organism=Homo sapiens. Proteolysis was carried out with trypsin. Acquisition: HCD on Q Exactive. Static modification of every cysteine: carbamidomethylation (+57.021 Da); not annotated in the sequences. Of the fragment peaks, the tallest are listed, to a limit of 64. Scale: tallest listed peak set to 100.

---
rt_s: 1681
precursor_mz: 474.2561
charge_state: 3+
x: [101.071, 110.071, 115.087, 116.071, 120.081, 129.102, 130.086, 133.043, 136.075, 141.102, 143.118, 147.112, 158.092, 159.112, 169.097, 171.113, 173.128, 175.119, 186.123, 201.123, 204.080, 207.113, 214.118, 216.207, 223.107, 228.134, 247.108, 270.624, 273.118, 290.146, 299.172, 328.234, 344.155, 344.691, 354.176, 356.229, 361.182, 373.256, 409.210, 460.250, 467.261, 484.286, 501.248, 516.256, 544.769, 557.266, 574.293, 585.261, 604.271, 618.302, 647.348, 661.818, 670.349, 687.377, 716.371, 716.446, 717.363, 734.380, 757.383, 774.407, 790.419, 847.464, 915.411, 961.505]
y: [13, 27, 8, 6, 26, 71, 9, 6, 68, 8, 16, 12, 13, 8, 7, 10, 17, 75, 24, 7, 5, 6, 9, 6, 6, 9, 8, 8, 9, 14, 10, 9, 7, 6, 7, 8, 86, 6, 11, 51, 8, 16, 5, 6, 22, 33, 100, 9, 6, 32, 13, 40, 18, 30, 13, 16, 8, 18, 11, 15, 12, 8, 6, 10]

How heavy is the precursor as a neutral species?
(m/z − 1.00728) × 3 = 1419.746 Da.

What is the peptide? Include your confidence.
GKGIQYSLNVADR - 98%

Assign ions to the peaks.
175.119: y1, 290.146: y2, 361.182: y3, 460.250: y4, 574.293: y5, 687.377: y6, 774.407: y7, 186.123: b2, 356.229: b4, 484.286: b5, 647.348: b6, 734.380: b7, 847.464: b8, 961.505: b9, 158.092: y1-NH3, 273.118: y2-NH3, 344.155: y3-NH3, 557.266: y5-NH3, 670.349: y6-NH3, 757.383: y7-NH3, 169.097: b2-NH3, 467.261: b5-NH3, 716.371: b7-H2O, 328.234: a4, 143.118: internal-GI-CO, 171.113: internal-GI, 173.128: internal-SL-CO, 201.123: internal-SL, 214.118: internal-NV, 228.134: internal-LN, 299.172: internal-GIQ, 101.071: Q immonium, 136.075: Y immonium

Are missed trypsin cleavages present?
The missed-cleavage count is 1, with no cut after K2.

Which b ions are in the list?
b2, b4, b5, b6, b7, b8 and b9.